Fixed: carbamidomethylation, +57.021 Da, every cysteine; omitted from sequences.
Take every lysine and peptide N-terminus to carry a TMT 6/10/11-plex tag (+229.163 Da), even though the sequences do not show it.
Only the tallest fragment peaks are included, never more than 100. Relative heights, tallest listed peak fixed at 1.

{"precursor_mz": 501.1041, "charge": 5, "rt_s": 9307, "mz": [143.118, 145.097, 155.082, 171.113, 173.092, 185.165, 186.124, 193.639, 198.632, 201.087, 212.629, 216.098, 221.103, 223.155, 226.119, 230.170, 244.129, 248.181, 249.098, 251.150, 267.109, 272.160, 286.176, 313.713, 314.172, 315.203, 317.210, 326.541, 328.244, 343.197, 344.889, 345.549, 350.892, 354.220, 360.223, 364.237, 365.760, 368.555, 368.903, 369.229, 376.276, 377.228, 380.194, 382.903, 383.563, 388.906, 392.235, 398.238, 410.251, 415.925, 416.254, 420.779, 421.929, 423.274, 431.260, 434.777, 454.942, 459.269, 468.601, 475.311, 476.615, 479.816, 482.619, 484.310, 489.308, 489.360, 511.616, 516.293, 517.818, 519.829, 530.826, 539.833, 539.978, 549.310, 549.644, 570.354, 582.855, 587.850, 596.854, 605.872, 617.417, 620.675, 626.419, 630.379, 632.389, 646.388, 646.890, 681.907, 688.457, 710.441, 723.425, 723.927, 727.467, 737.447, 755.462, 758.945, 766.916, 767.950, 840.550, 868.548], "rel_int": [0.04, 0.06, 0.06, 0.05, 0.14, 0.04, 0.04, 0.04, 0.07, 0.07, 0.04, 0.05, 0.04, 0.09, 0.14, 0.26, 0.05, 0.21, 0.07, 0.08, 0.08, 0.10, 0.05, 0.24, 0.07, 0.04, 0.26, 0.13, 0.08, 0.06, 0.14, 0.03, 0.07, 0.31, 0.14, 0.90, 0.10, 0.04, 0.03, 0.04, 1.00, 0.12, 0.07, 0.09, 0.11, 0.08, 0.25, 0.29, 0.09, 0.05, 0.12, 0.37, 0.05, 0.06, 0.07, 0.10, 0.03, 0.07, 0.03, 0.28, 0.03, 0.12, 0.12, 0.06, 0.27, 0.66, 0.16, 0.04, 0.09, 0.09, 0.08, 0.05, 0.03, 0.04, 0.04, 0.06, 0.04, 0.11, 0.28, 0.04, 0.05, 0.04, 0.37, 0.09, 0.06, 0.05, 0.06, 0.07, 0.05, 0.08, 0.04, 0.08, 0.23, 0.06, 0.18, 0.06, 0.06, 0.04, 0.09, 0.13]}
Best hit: RLIDLHTNVATAVLEHIK
Posterior probability: 99%
Error: -2.2 ppm; Share of listed intensity explained: 65%; Bonds covered: 15 of 17; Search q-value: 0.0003; Taxon: Homo sapiens; Stretches of unproven order: L2-D4
Fragment matches: 376.28 = y1, 364.24 = b4²⁺, 489.36 = y2, 420.78 = b5²⁺, 626.42 = y3, 398.24 = b8³⁺, 596.85 = b8²⁺, 489.31 = b6²⁺, 230.17 = intact tag, 313.71 = y3²⁺, 727.47 = b4, 755.46 = y4, 226.12 = int ATA-H2O, 173.09 = int AT, 360.22 = b7³⁺, 868.55 = y5, 326.54 = b6³⁺, 587.85 = b8-H2O²⁺, 434.78 = y5²⁺, 272.16 = int VAT, 519.83 = y7²⁺, 840.55 = b5, 223.16 = int LH-CO, 530.83 = b7-H2O²⁺, 251.15 = int LH, 267.11 = int EH, 710.44 = b4-NH3, 249.10 = int EH-H2O, 681.91 = b10²⁺, 431.26 = b9³⁺, 380.19 = int LEH, 570.35 = y8²⁺, 484.31 = y6²⁺, 758.95 = b12-H2O²⁺, 155.08 = int AT-H2O, 737.45 = y4-H2O, 145.10 = int AT-CO, 646.89 = y10-NH3²⁺, 343.20 = int VATA, 244.13 = int ATA, 216.10 = int TN, 171.11 = int VA, 539.83 = b7²⁺, 646.39 = b9²⁺, 193.64 = b1²⁺, 723.43 = b11-H2O²⁺, 369.23 = y4-H2O²⁺, 767.95 = b12²⁺, 605.87 = y9²⁺, 143.12 = int VA-CO, 454.94 = b10³⁺

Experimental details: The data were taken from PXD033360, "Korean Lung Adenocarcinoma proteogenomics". Origin (species): Homo sapiens. Sample details: material: lung tissue; clinical group: never-smoker lung adenocarcinoma without EGFR or ALK alteration; extract: tryptic peptides, high-pH reversed-phase fraction, global proteome; fraction: 22. The peptides result from digestion with trypsin. Tandem mass spectra were obtained on Q Exactive by means of HCD fragmentation.